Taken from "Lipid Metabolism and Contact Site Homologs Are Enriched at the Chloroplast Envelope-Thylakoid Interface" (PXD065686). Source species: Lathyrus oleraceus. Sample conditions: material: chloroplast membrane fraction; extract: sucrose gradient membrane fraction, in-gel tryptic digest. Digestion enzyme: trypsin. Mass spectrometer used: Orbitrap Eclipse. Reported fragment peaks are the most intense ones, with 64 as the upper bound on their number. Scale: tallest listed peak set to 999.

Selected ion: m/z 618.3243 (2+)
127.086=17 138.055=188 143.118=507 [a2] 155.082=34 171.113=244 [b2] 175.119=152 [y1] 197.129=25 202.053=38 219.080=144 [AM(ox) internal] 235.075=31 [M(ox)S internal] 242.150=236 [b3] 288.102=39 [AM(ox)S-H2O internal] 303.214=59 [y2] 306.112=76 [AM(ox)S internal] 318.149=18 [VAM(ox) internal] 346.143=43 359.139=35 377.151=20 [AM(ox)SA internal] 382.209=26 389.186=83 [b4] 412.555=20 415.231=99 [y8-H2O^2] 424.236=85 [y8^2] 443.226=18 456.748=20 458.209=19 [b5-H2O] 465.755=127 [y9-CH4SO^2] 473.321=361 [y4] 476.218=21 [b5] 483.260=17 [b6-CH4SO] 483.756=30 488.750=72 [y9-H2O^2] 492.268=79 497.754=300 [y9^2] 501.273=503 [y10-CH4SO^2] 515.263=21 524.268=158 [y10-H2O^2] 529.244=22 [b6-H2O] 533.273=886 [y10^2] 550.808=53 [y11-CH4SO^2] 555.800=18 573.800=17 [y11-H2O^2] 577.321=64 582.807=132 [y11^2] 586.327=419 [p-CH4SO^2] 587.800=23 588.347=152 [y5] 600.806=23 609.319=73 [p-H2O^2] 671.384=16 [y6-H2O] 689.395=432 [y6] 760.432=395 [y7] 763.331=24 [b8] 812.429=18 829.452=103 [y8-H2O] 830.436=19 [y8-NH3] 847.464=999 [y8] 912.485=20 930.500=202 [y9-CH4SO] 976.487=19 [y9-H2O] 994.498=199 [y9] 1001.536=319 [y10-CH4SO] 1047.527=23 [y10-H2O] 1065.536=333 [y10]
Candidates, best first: {"AVAM(ox)SATDGLKR": 0.99}
Mods: oxidation on M4 | Theoretical neutral mass: 1234.6340 Da | Error: +0.1 ppm | Cleavages seen: 10 of 11 | Protein: ATP synthase subunit beta, chloroplastic (atpB, P05037) | Protein positions: 76-87 | Neutral mass: 1234.634 Da